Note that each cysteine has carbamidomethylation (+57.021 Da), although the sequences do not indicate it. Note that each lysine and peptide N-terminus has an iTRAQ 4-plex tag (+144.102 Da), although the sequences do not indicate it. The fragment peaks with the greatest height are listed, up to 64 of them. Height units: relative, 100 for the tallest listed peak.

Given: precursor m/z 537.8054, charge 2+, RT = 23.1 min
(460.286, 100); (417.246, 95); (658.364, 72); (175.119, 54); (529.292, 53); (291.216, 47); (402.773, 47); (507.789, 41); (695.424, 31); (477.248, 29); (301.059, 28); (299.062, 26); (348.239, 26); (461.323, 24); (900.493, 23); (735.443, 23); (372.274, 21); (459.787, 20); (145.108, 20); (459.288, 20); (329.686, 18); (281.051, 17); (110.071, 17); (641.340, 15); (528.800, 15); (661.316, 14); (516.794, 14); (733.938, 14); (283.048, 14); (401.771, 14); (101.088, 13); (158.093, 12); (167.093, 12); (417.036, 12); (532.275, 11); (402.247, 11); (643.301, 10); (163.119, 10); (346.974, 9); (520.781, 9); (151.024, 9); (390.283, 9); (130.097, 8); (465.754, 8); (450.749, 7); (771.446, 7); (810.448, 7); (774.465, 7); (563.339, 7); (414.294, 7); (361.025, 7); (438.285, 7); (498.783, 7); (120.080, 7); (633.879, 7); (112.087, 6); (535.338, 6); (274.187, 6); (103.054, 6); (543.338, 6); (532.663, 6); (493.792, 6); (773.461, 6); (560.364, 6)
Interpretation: LREDLER (0.99)
PTMs: only the fixed ones; Formula: C42[13C]3H79N14[15N]O15; Calculated mass: 1073.5951 Da; Error: +1.1 ppm; Explained intensity: 36%; Bonds covered: 5 of 6; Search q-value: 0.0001
Labelled peaks: 112.09 -> imm. R-NH3, 145.11 -> tag ion, 158.09 -> y1-NH3, 175.12 -> y1, 329.69 -> b4++, 414.29 -> b2, 417.25 -> y3, 450.75 -> b6++, 528.80 -> parent-H2O++, 529.29 -> parent-NH3++, 532.28 -> y4, 543.34 -> b3, 641.34 -> b4-NH3, 643.30 -> y5-H2O, 658.36 -> b4, 661.32 -> y5, 771.45 -> b5, 900.49 -> b6

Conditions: Source species: Homo sapiens. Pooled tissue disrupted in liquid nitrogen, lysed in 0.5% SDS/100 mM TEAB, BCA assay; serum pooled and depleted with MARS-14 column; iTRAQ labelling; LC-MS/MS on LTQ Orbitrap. The sample: material: brain vessel tissue; groups in itraq mix: control and three intracranial aneurysm subgroups (pooled). The digest was prepared with trypsin. Recorded with HCD fragmentation (instrument: LTQ Orbitrap).